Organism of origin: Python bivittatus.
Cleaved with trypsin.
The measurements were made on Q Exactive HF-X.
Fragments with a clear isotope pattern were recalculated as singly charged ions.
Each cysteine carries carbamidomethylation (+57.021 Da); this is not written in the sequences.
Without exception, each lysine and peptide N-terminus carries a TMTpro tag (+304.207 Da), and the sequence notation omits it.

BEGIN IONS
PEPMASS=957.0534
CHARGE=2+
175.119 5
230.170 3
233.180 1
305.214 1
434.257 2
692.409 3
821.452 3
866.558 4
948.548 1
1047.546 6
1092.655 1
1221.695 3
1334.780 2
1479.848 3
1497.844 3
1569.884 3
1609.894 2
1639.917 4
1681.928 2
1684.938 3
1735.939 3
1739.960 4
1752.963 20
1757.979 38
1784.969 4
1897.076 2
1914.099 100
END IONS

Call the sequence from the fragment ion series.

Neutral precursor mass: 1912.092 Da, from m/z 957.0534 at charge 2+.

y series from the C-terminal end, starting value H2O + H+ (19.018):
y1 175.119: +156.101 = R
y 692.409: +517.290 = a stretch that the mass alone does not identify
y 821.452: +129.043 = E
y 1047.546: +226.094 = maybe E + P; order not shown
y 1479.848: +432.302 = K(+304.21)
Delta (MH+ - last y): 433.25 = E with the terminal +304.21

The b series goes from the N-terminus, and its starting value is a proton (1.007):
b1 434.257: +433.250 = E with the terminal +304.21
b2 866.558: +432.301 = K(+304.21)
b4 1092.655: +226.097 = maybe E + P; order not shown
b5 1221.695: +129.040 = E
b6 1334.780: +113.085 = L/I
b7 1497.844: +163.064 = Y
b9 1639.917: +142.073 = possibly A + A
Interval from the last b ion to the full peptide (MH+ less H2O): 255.17 = maybe R + V; order not shown

Across the two ladders, b 1639.917 to the complement of y 175.119: 99.07 = V

From these steps alone: EK(226.097 Da)ELY(142.073 Da)VR. Each L may be isoleucine.

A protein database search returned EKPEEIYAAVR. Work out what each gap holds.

226.097: PE, 226.095 by calculation
142.073: AA, 142.074 by calculation
Calculated mass 1912.092 Da; observed 1912.092 Da.

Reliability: 99%
Matched peaks: 1047.546: y9 | 175.119: y1 | 1639.917: b9 | 866.558: b2 | 692.409: y6 | 821.452: y7 | 1479.848: y10 | 1497.844: b7 | 1221.695: b5 | 434.257: b1 | 1334.780: b6 | 305.214: tag ion | 948.548: precursor-NH3(2+) | 1092.655: b4